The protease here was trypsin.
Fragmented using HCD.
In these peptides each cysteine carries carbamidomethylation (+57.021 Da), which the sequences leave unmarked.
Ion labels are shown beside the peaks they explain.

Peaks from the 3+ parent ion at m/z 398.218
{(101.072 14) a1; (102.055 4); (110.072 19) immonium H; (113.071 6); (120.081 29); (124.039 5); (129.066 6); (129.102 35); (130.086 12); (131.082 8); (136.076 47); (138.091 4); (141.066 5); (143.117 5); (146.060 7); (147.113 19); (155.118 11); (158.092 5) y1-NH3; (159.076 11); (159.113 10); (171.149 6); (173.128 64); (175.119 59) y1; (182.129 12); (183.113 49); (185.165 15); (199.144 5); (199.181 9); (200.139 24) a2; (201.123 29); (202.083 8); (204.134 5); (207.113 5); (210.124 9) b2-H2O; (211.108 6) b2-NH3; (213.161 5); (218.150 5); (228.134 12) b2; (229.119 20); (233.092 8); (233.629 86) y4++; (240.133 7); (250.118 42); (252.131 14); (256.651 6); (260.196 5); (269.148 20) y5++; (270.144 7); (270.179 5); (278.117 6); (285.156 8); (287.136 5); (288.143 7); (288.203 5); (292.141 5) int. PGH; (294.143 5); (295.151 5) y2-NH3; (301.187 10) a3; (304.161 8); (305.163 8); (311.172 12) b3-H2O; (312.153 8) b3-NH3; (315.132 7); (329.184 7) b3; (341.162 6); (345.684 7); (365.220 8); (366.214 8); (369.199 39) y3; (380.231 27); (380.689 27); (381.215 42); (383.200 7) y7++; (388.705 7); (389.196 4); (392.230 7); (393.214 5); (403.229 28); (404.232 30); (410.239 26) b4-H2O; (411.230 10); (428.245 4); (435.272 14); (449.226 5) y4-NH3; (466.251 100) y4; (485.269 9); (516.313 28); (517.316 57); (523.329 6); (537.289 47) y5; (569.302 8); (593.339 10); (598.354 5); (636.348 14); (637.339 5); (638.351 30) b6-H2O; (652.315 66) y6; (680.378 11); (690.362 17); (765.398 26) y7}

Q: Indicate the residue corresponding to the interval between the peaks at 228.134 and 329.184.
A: The separation is 101.050, consistent with threonine (T) at residue mass 101.048.

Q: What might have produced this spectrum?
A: QVTVIDAPGHR, secure